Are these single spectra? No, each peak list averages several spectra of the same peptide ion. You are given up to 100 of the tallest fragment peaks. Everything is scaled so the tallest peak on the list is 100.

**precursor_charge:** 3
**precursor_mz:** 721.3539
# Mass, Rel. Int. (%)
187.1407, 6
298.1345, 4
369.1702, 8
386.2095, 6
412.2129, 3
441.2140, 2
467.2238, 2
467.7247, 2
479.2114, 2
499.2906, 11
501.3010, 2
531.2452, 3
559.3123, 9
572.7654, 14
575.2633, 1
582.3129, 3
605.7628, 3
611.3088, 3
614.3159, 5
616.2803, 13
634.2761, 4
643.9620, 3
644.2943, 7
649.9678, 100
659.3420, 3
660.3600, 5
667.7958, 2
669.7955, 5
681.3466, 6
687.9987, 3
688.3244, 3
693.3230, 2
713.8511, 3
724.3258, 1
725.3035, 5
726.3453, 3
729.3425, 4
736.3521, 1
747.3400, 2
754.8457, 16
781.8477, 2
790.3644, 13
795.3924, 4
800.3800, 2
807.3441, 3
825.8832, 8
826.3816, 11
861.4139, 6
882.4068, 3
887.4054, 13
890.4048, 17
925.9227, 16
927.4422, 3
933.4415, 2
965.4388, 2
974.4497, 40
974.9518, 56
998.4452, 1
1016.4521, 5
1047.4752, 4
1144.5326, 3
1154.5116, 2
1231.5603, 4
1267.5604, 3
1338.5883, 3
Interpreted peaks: 386.2095 y3; 499.2906 y4; 614.3159 y5; 729.3425 y6; 800.3800 y7; 887.4054 y8; 1016.4521 y9; 605.7628 y11^2+; 1267.5604 y12; 634.2761 y12^2+; 1338.5883 y13; 669.7955 y13^2+; 726.3453 y14^2+; 754.8457 y15^2+; 790.3644 y16^2+; 825.8832 y17^2+; 890.4048 y18^2+; 925.9227 y19^2+; 974.4497 y20^2+; 649.9678 y20^3+; 998.4452 y9-H2O; 781.8477 y16-NH3^2+; 965.4388 y20-H2O^2+; 187.1407 a2; 298.1345 int(PAE); 369.1702 int(PAEA); 826.3816 y17^2+ M+1; 974.9518 y20^2+ M+1
Best candidate: TLPAEAAGLAGGHESADDLPNR - high, 99%
Elemental formula: C90H144N28O34
Calculated mass: 2161.0400 Da
Share of listed intensity explained: 72%
Cleavages seen: 17 of 21

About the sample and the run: Sample: Zea mays. Fragmentation technique: CID.